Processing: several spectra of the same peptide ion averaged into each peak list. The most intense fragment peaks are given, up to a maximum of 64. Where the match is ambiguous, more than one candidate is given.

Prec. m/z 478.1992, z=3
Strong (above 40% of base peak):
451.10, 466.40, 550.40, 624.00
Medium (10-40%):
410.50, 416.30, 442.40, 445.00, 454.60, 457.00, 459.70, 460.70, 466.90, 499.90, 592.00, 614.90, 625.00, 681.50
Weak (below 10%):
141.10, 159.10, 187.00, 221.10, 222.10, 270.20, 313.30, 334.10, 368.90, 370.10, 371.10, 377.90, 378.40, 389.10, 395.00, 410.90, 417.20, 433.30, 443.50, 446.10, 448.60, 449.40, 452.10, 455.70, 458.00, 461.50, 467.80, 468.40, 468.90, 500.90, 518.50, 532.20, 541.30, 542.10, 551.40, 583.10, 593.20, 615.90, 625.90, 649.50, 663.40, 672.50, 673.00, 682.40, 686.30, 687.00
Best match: ADM(ox)TDEEFM(ox)RR - 99%
PTMs: oxidation on M3 and oxidation on M9 | Cleavages seen: 5 of 10 | Protein match: Protein bassoon (Bsn, O88778) | Position in protein: 831-841 | Species: Rattus norvegicus
Identified fragments:
187.00 → b2
334.10 → b3
416.30 → y9^3
442.40 → y6^2
454.60 → y10^3
499.90 → y7^2
550.40 → y8^2
614.90 → y9-H2O^2
624.00 → y9^2
681.50 → y10^2

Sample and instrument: The sample originates from Rattus norvegicus. The spectra were recorded with CID fragmentation. Expect fragment mass errors of up to 0.5 m/z.